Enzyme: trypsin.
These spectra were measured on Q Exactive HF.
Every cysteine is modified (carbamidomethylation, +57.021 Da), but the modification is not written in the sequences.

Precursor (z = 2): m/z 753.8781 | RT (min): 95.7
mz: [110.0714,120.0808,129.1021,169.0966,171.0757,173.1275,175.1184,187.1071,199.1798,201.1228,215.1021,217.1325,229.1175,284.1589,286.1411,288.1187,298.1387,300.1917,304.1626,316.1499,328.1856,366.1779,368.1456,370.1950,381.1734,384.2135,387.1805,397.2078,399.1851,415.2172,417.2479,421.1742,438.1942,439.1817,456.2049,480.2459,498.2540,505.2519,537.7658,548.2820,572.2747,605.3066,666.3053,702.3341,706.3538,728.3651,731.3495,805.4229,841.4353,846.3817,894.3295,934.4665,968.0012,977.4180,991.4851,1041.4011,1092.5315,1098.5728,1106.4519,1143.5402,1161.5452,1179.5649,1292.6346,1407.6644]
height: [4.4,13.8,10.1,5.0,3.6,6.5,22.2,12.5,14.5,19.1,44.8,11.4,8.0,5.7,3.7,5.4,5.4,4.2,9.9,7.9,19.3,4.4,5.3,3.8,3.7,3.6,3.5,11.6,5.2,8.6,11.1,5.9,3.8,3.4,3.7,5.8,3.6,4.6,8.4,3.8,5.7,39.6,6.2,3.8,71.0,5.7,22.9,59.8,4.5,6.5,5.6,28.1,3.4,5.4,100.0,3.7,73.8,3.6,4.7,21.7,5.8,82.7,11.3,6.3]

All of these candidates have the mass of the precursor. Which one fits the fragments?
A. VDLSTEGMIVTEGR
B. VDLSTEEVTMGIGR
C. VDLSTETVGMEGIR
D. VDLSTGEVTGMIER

VDLSTGEVTGMIER, candidate D.

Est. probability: 0.99
Peak assignments: {"LS-CO internal": 173.1275, "y1": 175.1184, "a2": 187.1071, "LS internal": 201.1228, "b2": 215.1021, "DL internal": 229.1175, "GEV internal": 286.1411, "TGE internal": 288.1187, "DLS-H2O internal": 298.1387, "a3": 300.1917, "y2": 304.1626, "DLS internal": 316.1499, "b3": 328.1856, "b4-H2O": 397.2078, "b4": 415.2172, "y3": 417.2479, "b5-H2O": 498.2540, "y10-H2O++": 537.7658, "y4": 548.2820, "y5": 605.3066, "b7": 702.3341, "y6": 706.3538, "y7": 805.4229, "y8": 934.4665, "y9": 991.4851, "y10": 1092.5315, "y11-H2O": 1161.5452, "y11": 1179.5649, "y13": 1407.6644}